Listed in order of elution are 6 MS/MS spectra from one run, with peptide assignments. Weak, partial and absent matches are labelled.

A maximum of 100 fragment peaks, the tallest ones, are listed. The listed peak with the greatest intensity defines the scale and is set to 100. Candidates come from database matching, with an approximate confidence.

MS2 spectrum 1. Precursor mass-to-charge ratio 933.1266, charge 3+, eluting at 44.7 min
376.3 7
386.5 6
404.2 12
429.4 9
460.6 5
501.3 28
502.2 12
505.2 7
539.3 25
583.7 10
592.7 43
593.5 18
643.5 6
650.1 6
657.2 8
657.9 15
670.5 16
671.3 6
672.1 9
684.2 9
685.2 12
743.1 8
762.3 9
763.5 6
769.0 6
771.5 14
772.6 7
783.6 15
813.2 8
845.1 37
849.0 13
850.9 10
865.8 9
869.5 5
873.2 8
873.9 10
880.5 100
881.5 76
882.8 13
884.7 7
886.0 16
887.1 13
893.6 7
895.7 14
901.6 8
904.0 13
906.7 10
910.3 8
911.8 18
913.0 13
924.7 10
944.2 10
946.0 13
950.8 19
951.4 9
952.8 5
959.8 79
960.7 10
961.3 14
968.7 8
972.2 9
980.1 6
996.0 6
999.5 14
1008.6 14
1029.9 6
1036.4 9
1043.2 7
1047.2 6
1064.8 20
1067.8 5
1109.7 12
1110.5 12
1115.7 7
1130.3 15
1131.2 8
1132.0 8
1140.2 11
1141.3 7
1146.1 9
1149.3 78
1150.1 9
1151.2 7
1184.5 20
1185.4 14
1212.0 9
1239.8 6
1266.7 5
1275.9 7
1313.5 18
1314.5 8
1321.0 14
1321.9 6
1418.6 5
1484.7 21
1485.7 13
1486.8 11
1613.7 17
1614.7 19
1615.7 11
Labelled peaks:
- 376.3: y(1)
- 501.3: b(2)
- 502.2: b(2) isotope
- 539.3: y(2)
- 592.7: b(8)²⁺
- 657.2: b(9)²⁺
- 670.5: y(3)
- 671.3: y(3) isotope
- 743.1: y(10)²⁺
- 762.3: b(11)-H2O²⁺
- 771.5: b(11)²⁺
- 783.6: y(4)
- 845.1: b(12)²⁺
- 880.5: y(5)
- 895.7: b(13)²⁺
- 959.8: b(14)²⁺
- 1008.6: y(6)
- 1064.8: b(16)²⁺
- 1109.7: y(7)
- 1130.3: b(17)²⁺
- 1149.3: y(17)²⁺
- 1184.5: b(8)
- 1185.4: b(8) isotope
- 1212.0: b(18)²⁺
- 1313.5: b(9)
- 1314.5: b(9) isotope
- 1484.7: y(10)
- 1485.7: y(10) isotope
- 1613.7: y(11)
- 1614.7: y(11) isotope
Interpretation: [TMT6plex]-RN[Deamidated]GHNEMDEPMFTQPLMYK[TMT6plex]
Match confidence: 75%
Runners-up: [TMT6plex]-RNGHN[Deamidated]EMDEPMFTQPLMYK[TMT6plex], probability 15%
Same sequence; the site is what is uncertain.
Species: Mus musculus

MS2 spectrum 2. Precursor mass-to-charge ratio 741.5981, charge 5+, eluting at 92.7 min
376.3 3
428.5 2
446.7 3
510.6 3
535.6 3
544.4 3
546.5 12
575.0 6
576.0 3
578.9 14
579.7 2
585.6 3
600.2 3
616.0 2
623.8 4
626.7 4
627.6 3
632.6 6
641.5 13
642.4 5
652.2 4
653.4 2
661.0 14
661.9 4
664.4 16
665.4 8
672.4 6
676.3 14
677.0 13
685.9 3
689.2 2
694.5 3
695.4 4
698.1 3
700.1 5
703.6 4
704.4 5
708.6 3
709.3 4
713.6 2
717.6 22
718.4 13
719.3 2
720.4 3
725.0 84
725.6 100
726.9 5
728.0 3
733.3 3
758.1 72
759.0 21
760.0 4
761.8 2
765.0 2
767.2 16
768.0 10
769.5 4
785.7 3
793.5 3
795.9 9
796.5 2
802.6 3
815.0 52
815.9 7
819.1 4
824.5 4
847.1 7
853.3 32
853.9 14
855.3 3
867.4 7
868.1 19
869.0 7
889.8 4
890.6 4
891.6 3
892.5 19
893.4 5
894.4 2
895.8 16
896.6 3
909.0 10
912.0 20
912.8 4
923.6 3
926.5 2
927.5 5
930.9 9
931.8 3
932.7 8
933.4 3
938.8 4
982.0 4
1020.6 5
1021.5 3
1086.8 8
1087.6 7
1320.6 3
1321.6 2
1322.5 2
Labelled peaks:
- 641.5: y(9)²⁺
- 661.0: b(9)²⁺
- 664.4: b(4)
- 665.4: b(4) isotope
- 717.6: b(10)²⁺
- 725.0: y(17)³⁺
- 758.1: y(18)³⁺
- 767.2: b(11)²⁺
- 795.9: y(19)³⁺
- 853.3: y(21)³⁺
- 892.5: b(5)
- 893.4: b(5) isotope
- 895.8: y(22)³⁺
- 1020.6: b(6)
- 1021.5: b(6) isotope
- 1320.6: b(9)
- 1321.6: b(9) isotope
Interpretation: [TMT6plex]-YASIC[Nethylmaleimide]QQN[Deamidated]GIVPIVEPEILPDGDHDLK[TMT6plex]R
Match confidence: 90%
Runners-up: [TMT6plex]-YASIC[Nethylmaleimide]QQ[Deamidated]NGIVPIVEPEILPDGDHDLK[TMT6plex]R, probability 5%
Same sequence; the site is what is uncertain.
Calculated monoisotopic mass: 3702.9333 Da

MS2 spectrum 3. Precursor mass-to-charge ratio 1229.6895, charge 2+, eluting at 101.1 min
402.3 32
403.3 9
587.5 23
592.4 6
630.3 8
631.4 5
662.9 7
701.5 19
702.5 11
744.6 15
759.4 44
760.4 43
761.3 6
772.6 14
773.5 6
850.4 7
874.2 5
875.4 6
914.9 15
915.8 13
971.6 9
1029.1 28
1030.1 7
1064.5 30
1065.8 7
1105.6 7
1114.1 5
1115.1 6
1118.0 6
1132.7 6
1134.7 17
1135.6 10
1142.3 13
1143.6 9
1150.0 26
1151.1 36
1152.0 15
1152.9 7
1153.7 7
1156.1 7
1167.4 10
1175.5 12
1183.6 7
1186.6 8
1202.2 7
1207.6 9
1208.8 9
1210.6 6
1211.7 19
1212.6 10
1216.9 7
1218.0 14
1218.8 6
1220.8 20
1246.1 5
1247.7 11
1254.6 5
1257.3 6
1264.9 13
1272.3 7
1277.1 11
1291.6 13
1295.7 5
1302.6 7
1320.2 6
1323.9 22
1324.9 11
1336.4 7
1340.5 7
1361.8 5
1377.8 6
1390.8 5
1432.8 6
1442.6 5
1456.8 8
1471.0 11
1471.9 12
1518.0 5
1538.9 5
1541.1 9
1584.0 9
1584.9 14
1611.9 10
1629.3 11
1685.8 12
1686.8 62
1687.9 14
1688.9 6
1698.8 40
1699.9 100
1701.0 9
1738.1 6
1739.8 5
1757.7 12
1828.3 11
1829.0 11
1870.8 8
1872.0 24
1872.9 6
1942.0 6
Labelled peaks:
- 402.3: y(4)
- 403.3: y(4) isotope
- 587.5: b(1)
- 630.3: y(6)
- 702.5: b(2)
- 759.4: y(7)
- 773.5: b(3)
- 971.6: b(12)²⁺
- 1029.1: b(13)²⁺
- 1064.5: b(14)²⁺
- 1114.1: b(15)²⁺
- 1134.7: y(10)
- 1135.6: y(10) isotope
- 1183.6: a(6)
- 1211.7: b(6)
- 1212.6: b(6) isotope
- 1220.8: parent-H2O²⁺
- 1247.7: y(11)
- 1471.9: b(8)
- 1584.9: b(9)
- 1685.8: y(14)
- 1699.9: b(10)
- 1701.0: b(10) isotope
- 1739.8: y(15)-NH3
- 1829.0: b(11)
- 1872.0: y(16)
- 1872.9: y(16) isotope
- 1942.0: b(12)
Interpretation: [TMT6plex]-K[TMT6plex]N[Deamidated]APC[Nethylmaleimide]ILFIDEIDAVGR
Match confidence: 85%
Runners-up: [TMT6plex]-K[TMT6plex]NAPC[Nethylmaleimide]ILFIDEIDAVGR with an M+1 precursor, probability 5%
A deamidated peptide is hard to tell from a heavier isotope of the unmodified one.
Calculated monoisotopic mass: 2457.3343 Da
Species: Mus musculus

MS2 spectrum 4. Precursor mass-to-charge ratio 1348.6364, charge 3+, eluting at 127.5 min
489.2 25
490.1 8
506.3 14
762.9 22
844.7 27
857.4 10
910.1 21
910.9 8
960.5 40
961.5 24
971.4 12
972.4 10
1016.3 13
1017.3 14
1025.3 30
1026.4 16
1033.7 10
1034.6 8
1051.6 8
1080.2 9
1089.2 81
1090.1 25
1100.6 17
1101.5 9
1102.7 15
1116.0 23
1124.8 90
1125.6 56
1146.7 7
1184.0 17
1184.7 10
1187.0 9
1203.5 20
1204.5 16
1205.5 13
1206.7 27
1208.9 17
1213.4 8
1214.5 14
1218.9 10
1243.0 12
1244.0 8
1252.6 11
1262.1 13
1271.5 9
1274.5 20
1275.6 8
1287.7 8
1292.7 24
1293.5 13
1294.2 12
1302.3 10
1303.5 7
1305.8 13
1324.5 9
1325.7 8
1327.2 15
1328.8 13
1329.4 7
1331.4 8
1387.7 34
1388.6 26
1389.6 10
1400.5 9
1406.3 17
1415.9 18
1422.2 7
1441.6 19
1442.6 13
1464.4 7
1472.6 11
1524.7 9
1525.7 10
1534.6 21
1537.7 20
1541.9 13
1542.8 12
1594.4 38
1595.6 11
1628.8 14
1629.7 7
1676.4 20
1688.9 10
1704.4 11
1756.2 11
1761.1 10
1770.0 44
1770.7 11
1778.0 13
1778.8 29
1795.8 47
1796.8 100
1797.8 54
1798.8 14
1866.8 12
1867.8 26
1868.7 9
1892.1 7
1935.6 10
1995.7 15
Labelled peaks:
- 489.2: b(3)
- 490.1: b(3) isotope
- 506.3: y(4)
- 762.9: b(12)²⁺
- 844.7: b(13)²⁺
- 857.4: y(7)
- 910.1: b(14)²⁺
- 960.5: b(7)
- 961.5: b(7) isotope
- 971.4: y(8)
- 1089.2: b(17)²⁺
- 1100.6: y(9)
- 1101.5: y(9) isotope
- 1124.8: b(18)²⁺
- 1203.5: b(9)
- 1204.5: b(9) isotope
- 1208.9: b(20)²⁺
- 1213.4: y(10)
- 1252.6: b(21)²⁺
- 1274.5: b(10)
- 1275.6: b(10) isotope
- 1302.3: b(22)²⁺
- 1324.5: y(11)-H2O
- 1325.7: y(11)-H2O isotope
- 1329.4: y(23)²⁺
- 1387.7: b(11)
- 1388.6: b(11) isotope
- 1441.6: y(12)
- 1442.6: y(12) isotope
- 1472.6: b(25)²⁺
- 1524.7: b(12)
- 1525.7: b(12) isotope
- 1537.7: b(26)²⁺
- 1594.4: b(27)²⁺
- 1628.8: y(29)²⁺
- 1704.4: b(29)²⁺
- 1770.0: b(30)²⁺
- 1778.8: y(31)²⁺ or y(16)-NH3
- 1795.8: y(16)
- 1866.8: y(17)
- 1892.1: b(32)²⁺
- 1935.6: b(33)²⁺
Interpretation: [TMT6plex]-GSDWLGDQDAIHYMTEQ[Deamidated]APASVVELENYGMPFSR
Match confidence: 45%
Runners-up: [TMT6plex]-GSDWLGDQDAIHYMTEQAPASVVELEN[Deamidated]YGMPFSR, probability 20%; [TMT6plex]-GSDWLGDQ[Deamidated]DAIHYMTEQAPASVVELENYGMPFSR, probability 15%
Same sequence; the site is what is uncertain.
Species: Mus musculus

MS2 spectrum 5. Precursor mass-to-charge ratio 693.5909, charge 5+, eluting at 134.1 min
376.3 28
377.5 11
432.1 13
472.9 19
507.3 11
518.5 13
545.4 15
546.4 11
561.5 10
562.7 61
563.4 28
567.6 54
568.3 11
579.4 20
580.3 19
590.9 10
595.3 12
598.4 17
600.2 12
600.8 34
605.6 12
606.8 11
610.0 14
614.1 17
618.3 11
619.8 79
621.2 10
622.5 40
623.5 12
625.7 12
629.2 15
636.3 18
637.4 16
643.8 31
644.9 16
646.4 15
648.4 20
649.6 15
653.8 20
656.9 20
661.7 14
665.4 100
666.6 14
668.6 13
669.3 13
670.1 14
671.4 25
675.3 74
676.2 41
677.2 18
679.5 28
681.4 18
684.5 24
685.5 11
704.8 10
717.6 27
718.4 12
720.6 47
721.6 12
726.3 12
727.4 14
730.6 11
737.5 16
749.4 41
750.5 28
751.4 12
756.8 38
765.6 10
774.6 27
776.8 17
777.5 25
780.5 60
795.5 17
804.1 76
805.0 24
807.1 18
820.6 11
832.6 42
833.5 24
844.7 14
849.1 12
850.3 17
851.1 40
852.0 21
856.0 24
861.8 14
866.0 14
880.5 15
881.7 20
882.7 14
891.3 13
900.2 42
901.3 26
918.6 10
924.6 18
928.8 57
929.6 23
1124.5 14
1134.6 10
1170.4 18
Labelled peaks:
- 432.1: y(3)
- 545.4: y(4)
- 622.5: b(7)²⁺
- 720.6: b(9)²⁺
- 749.4: y(6)
- 804.1: y(15)²⁺
- 832.6: y(16)²⁺
- 880.5: y(7)
- 900.2: b(12)²⁺
- 928.8: b(13)²⁺
- 1124.5: y(9)
Interpretation: [TMT6plex]-LPFK[TMT6plex]PTTPVIM[Oxidation]VGPGTGVAPFMGFIQER with an M+2 precursor
Match confidence: 95%
Calculated monoisotopic mass: 3460.9021 Da
Species: Mus musculus

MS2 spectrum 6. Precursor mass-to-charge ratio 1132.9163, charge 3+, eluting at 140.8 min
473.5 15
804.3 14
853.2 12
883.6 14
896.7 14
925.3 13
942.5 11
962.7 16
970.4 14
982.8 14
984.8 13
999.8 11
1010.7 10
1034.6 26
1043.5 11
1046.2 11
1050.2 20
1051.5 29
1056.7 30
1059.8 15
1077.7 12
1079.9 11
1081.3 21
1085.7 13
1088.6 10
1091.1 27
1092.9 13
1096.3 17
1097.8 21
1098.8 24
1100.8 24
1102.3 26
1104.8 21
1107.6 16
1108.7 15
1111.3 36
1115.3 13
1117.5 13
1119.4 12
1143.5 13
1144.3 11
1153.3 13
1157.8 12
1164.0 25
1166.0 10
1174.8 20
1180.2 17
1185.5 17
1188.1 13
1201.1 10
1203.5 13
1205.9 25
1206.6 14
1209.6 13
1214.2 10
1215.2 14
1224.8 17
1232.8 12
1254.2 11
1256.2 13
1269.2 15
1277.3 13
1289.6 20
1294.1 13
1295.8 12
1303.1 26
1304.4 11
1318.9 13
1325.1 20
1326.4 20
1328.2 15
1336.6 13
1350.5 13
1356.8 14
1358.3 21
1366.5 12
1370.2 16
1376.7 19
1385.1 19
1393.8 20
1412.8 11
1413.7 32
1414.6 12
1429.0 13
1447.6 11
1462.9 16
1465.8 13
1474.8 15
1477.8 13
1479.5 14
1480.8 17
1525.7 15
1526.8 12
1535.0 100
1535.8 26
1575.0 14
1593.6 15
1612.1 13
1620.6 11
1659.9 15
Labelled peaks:
- 1043.5: y(9)
- 1085.7: b(9)
- 1091.1: y(21)²⁺
- 1104.8: b(20)²⁺
- 1356.8: y(26)²⁺
- 1385.1: y(27)²⁺
- 1480.8: y(14)
- 1525.7: b(28)²⁺
Interpretation: [TMT6plex]-LGLLGALM[Oxidation]AEDGMRGSPPVPSGPPMEEDGLR with an M+2 precursor
Match confidence: 20%
Runners-up: [TMT6plex]-ENK[TMT6plex]GSIDPYVYLPFGNGPRNC[Nethylmaleimide]LGM[Oxidation]R, probability 10%

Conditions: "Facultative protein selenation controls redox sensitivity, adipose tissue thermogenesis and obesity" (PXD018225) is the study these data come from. Organism(s): Mus musculus. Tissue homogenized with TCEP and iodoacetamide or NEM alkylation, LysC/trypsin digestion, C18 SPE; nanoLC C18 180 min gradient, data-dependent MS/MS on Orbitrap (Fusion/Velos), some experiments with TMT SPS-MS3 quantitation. Digestion was done with trypsin. Fragmentation: CID; instrument: LTQ Orbitrap Velos. The fragment scans are low resolution (about ±0.5 m/z).